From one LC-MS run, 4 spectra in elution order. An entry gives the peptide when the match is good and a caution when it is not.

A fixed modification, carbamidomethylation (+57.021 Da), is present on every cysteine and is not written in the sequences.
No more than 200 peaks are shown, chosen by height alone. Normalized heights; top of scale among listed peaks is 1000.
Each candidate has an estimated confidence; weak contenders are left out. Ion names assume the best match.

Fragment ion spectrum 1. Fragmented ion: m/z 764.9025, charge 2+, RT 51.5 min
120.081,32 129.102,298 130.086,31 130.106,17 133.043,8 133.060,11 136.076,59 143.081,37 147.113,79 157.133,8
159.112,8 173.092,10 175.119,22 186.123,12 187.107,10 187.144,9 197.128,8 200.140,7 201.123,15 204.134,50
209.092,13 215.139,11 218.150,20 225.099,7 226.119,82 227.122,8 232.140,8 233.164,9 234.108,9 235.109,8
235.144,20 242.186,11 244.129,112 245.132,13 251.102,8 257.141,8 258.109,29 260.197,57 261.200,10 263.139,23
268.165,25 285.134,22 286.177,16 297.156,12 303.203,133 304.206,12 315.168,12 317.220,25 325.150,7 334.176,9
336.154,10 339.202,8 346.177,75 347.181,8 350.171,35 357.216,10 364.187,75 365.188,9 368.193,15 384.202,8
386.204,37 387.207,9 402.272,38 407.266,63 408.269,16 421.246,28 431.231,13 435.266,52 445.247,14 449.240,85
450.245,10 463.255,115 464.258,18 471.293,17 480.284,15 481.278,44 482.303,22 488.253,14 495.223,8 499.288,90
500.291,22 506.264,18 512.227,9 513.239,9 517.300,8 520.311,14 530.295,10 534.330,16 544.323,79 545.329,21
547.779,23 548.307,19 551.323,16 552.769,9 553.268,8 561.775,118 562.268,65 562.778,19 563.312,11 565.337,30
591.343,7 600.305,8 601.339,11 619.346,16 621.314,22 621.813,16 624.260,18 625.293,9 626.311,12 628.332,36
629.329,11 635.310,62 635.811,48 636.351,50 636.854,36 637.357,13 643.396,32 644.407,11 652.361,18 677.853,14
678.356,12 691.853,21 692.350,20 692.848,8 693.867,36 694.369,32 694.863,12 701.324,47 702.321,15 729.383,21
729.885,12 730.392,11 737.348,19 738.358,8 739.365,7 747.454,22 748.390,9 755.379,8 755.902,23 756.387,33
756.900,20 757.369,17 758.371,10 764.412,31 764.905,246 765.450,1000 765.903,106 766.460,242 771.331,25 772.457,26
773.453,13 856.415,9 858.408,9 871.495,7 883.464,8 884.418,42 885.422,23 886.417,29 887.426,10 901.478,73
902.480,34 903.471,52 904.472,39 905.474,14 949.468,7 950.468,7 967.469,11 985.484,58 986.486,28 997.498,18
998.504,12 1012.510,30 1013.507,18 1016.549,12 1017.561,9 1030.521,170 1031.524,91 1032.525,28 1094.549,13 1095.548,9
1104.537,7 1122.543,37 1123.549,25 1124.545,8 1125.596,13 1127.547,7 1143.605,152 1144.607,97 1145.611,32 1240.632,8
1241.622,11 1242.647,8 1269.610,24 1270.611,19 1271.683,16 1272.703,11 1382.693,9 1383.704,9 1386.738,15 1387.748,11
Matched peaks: 147.113 = y1+ +K, 260.197 = y2+ +L, 407.266 = y3+ +F, 544.323 = y4+ +H, 643.396 = y5+ +V, 901.478 = y7+ +EE, 1030.521 = y8+ +E, 1143.605 = y9+ +L, 636.351 = y10++ +K, 1386.738 = y11+ +D, 693.867 = y11++, 729.383 = y12++ +A, 143.081 = b2+ +AA, 258.109 = b3+ +D, 386.204 = b4+ +K, 499.288 = b5+ +L, 628.332 = b6+ +E, 757.369 = b7+ +E, 886.417 = b8+ +E, 985.484 = b9+ +V, 1122.543 = b10+ +H, 561.775 = b10++, 1269.610 = b11+ +F, 635.310 = b11++, 1382.693 = b12+ +L, 691.853 = b12++, 129.102 = y1-H2O+, 130.086 = y1-NH3+, 242.186 = y2-H2O+, 883.464 = y7-H2O+, 1012.510 = y8-H2O+, 1125.596 = y9-H2O+, 368.193 = b4-H2O+, 481.278 = b5-H2O+, 967.469 = b9-H2O+, 1104.537 = b10-H2O+, 552.769 = b10-H2O++, 626.311 = b11-H2O++, 471.293 = a5+, 1094.549 = a10+, 1241.622 = a11+, 755.902 = precursor-H2O++, 756.387 = precursor-NH3++, 764.905 = precursor++, 244.129 = int. DK, 257.141 = int. HF-CO, 285.134 = int. HF, 315.168 = int. ADK, 357.216 = int. DKL, 384.202 = int. VHF, 495.223 = int. EEVH, 120.081 = immonium F, 130.106 = y1-H2O+ 13C, 245.132 = int. DK 13C, 261.200 = y2+ 13C, 387.207 = b4+ 13C, 408.269 = y3+ 13C, 500.291 = b5+ 13C, 545.329 = y4+ 13C, 553.268 = b10-H2O++ 13C, 635.811 = b11++ 13C, 636.854 = y10++ 13C, 637.357 = y10++ 13C2, 692.350 = b12++ 13C, 692.848 = b12++ 13C2, 694.369 = y11++ 13C, 729.885 = y12++ 13C, 730.392 = y12++ 13C2, 758.371 = b7+ 13C, 887.426 = b8+ 13C, 902.480 = y7+ 13C, 986.486 = b9+ 13C, 1013.507 = y8-H2O+ 13C, 1031.524 = y8+ 13C, 1032.525 = y8+ 13C2, 1095.548 = a10+ 13C, 1123.549 = b10+ 13C, 1124.545 = b10+ 13C2, 1144.607 = y9+ 13C, 1145.611 = y9+ 13C2, 1270.611 = b11+ 13C, 1383.704 = b12+ 13C, 1387.748 = y11+ 13C
Shortlist:
- AADKLEEEVHFLK 99%
Elemental formula: C69H109N17O22; Calculated monoisotopic mass: 1527.7933 Da; Share of listed intensity explained: 46%; Termini: one end was not made by the enzyme

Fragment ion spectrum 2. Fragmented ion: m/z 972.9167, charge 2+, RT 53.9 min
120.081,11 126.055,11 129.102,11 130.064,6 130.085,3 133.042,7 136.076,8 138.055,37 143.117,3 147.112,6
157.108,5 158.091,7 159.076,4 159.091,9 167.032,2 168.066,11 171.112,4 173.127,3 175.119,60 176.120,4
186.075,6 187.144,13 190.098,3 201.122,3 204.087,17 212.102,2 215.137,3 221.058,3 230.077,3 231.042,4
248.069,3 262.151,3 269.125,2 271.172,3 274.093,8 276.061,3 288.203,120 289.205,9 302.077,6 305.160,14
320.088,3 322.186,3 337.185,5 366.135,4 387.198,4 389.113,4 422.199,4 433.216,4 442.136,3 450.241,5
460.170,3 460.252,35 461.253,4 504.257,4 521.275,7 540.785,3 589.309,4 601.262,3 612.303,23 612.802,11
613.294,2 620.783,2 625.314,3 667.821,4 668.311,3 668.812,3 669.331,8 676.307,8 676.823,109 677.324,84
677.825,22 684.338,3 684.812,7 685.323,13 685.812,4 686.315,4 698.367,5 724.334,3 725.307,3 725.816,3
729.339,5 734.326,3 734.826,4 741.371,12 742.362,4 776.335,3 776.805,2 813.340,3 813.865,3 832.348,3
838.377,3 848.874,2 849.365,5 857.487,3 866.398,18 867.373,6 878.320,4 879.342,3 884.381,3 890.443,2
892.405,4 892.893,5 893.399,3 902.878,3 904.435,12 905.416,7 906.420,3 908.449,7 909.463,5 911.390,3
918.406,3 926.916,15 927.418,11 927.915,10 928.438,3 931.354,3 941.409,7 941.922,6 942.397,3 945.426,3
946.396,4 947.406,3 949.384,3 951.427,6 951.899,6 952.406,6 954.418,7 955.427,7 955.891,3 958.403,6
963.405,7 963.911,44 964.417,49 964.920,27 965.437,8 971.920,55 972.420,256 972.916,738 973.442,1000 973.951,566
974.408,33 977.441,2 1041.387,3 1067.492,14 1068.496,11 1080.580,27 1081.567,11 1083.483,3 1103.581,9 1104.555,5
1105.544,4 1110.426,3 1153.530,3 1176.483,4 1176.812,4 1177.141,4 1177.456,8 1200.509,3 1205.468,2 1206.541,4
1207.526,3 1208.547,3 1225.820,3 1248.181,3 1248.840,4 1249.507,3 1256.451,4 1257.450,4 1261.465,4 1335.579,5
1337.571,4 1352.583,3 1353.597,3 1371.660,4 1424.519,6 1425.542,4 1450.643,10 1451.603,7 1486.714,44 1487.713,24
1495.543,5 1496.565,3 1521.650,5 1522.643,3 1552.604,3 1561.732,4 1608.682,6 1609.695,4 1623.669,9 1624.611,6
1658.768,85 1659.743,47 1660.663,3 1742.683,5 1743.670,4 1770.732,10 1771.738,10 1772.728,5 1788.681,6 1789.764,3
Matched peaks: no assignments
Shortlist: unidentified

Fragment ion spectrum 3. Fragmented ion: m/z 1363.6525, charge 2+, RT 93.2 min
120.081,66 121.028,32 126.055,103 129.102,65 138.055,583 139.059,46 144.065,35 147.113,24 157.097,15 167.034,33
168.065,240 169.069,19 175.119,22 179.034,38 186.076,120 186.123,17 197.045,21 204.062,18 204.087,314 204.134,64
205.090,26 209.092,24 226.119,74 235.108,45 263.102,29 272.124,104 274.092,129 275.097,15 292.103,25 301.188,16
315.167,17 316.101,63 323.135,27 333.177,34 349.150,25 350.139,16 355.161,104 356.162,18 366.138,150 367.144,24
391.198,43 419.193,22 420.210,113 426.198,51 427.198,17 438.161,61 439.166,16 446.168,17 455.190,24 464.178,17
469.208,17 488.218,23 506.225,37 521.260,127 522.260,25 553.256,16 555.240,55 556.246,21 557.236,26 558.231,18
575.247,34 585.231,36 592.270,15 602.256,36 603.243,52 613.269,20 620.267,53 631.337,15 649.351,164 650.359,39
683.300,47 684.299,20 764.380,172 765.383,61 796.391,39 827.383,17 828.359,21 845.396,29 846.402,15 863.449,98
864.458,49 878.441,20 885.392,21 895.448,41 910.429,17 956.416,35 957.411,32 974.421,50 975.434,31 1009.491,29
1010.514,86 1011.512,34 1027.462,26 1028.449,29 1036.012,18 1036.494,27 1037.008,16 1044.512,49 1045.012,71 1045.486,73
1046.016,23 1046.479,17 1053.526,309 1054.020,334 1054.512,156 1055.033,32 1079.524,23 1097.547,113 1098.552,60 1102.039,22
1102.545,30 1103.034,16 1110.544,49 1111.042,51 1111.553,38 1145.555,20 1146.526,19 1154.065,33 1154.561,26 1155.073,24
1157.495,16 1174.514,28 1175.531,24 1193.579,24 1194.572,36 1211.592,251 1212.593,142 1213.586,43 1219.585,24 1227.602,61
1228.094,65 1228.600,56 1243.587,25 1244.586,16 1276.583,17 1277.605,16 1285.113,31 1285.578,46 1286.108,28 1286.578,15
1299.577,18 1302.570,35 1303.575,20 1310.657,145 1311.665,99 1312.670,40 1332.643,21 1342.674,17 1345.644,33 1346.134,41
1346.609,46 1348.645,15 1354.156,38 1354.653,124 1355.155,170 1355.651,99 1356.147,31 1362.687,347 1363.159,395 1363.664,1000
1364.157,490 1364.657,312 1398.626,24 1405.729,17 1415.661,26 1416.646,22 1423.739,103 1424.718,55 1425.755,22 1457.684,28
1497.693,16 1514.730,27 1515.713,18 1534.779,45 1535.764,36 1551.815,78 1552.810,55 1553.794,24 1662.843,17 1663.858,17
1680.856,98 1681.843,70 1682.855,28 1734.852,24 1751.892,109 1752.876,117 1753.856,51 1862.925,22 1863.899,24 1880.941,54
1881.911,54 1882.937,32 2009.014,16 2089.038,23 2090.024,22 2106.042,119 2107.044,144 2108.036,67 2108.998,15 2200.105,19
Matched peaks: 147.113 = y1+ +K, 204.134 = y2+ +G, 333.177 = y3+ +E, 420.210 = y4+ +S, 521.260 = y5+ +T, 649.351 = y6+ +K, 764.380 = y7+ +D, 863.449 = y8+ +V, 1010.514 = y9+ +F, 1097.547 = y10+ +S, 1211.592 = y11+ +N, 1310.657 = y12+ +V, 1423.739 = y13+ +L, 1551.815 = y14+ +Q, 1680.856 = y15+ +E, 1751.892 = y16+ +A, 1880.941 = y17+ +E, 2009.014 = y18+ +Q, 2106.042 = y19+ +P, 1053.526 = y19++, 1110.544 = y20++ +N, 1154.065 = y21++ +S, 1227.602 = y22++ +F, 1285.113 = y23++ +D, 157.097 = b2+ +GV, 272.124 = b3+ +D, 419.193 = b4+ +F, 506.225 = b5+ +S, 620.267 = b6+ +N, 845.396 = b8+ +PQ, 974.421 = b9+ +E, 1174.514 = b11+ +AE, 1302.570 = b12+ +Q, 1415.661 = b13+ +L, 1514.730 = b14+ +V, 186.123 = y2-H2O+, 315.167 = y3-H2O+, 631.337 = y6-H2O+, 1079.524 = y10-H2O+, 1193.579 = y11-H2O+, 1194.572 = y11-NH3+, 1405.729 = y13-H2O+, 1534.779 = y14-NH3+, 1662.843 = y15-H2O+, 1734.852 = y16-NH3+, 1862.925 = y17-H2O+, 1863.899 = y17-NH3+, 2089.038 = y19-NH3+, 1044.512 = y19-H2O++, 1045.012 = y19-NH3++, 1102.039 = y20-NH3++, 1145.555 = y21-NH3++, 1276.583 = y23-NH3++, 488.218 = b5-H2O+, 602.256 = b6-H2O+, 603.243 = b6-NH3+, 827.383 = b8-H2O+, 828.359 = b8-NH3+, 956.416 = b9-H2O+, 1027.462 = b10-H2O+, 1028.449 = b10-NH3+, 1157.495 = b11-NH3+, 1398.626 = b13-NH3+, 1497.693 = b14-NH3+, 129.102 = a2+, 391.198 = a4+, 592.270 = a6+, 1354.156 = precursor-H2O++, 1354.653 = precursor-NH3++, 1363.159 = precursor++, 226.119 = int. PQ, 235.108 = int. FS, 263.102 = int. DF, 349.150 = int. FSN, 355.161 = int. PQE, 426.198 = int. PQEA, 464.178 = int. DFSN, 469.208 = int. NPQE, 555.240 = int. PQEAE, 683.300 = int. PQEAEQ, 120.081 = immonium F, 356.162 = int. PQE 13C, 427.198 = int. PQEA 13C, 522.260 = y5+ 13C, 556.246 = int. PQEAE 13C, 650.359 = y6+ 13C, 684.299 = int. PQEAEQ 13C, 765.383 = y7+ 13C, 846.402 = b8+ 13C, 864.458 = y8+ 13C, 957.411 = b9-H2O+ 13C, 1011.512 = y9+ 13C, 1054.020 = y19++ 13C, 1098.552 = y10+ 13C, 1102.545 = y20-NH3++ 13C, 1111.042 = y20++ 13C, 1111.553 = y20++ 13C2, 1154.561 = y21++ 13C, 1212.593 = y11+ 13C, 1213.586 = y11+ 13C2, 1228.094 = y22++ 13C, 1228.600 = y22++ 13C2, 1303.575 = b12+ 13C, 1311.665 = y12+ 13C, 1312.670 = y12+ 13C2, 1355.155 = precursor-NH3++ 13C, 1355.651 = precursor-NH3++ 13C2, 1356.147 = precursor-NH3++ 13C3, 1363.664 = precursor++ 13C, 1364.157 = precursor++ 13C2, 1364.657 = precursor++ 13C3, 1552.810 = y14+ 13C, 1663.858 = y15-H2O+ 13C, 2090.024 = y19-NH3+ 13C, 2107.044 = y19+ 13C, 2108.036 = y19+ 13C2
Shortlist:
- GVDFSNPQEAEQLVNSFVDKTSEGK as its M+1 isotope 99%
Elemental formula: C117H181N31O44; Calculated monoisotopic mass: 2724.2879 Da; Share of listed intensity explained: 66%

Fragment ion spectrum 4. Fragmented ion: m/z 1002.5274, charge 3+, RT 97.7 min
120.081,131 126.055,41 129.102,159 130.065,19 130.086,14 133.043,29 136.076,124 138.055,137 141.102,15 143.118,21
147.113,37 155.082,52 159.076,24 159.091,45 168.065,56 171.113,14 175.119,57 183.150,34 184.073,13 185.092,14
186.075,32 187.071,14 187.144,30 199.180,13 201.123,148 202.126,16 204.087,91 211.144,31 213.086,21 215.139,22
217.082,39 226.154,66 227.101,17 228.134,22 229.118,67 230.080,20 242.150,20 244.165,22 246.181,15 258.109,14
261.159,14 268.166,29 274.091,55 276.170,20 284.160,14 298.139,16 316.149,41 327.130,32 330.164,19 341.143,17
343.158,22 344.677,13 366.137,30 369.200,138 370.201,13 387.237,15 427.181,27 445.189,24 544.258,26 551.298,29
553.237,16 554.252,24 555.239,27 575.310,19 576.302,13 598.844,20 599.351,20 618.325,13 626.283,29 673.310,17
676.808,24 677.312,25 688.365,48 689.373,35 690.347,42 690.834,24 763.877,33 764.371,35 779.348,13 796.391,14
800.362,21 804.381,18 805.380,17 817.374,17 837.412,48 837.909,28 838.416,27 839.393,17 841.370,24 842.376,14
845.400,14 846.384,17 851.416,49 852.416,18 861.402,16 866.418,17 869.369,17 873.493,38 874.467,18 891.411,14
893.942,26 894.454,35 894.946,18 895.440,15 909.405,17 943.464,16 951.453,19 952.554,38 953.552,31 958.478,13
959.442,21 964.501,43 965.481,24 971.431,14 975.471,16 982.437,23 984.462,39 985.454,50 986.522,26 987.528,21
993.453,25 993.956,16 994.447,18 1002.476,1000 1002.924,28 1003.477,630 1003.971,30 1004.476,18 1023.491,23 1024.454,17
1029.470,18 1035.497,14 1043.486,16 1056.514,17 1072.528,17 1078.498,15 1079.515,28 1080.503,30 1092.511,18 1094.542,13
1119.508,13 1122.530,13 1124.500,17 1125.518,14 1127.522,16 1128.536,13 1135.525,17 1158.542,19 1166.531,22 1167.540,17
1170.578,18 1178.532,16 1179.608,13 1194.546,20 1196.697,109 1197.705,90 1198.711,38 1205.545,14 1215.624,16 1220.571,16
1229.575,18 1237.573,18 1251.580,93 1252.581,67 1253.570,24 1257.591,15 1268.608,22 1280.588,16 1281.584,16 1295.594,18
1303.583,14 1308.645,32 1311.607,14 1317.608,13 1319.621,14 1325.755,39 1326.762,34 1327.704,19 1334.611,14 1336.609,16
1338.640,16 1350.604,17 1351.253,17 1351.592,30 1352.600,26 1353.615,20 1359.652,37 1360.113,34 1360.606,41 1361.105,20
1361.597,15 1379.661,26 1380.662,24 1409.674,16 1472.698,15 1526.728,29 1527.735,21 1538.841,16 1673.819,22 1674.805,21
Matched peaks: no assignments
Shortlist: unassigned

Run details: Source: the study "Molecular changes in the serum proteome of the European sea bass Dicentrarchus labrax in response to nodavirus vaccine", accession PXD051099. Source organism: Dicentrarchus labrax. Conditions of this sample: material: blood serum. enzyme=trypsin. Note that the instrument was Orbitrap Exploris 480.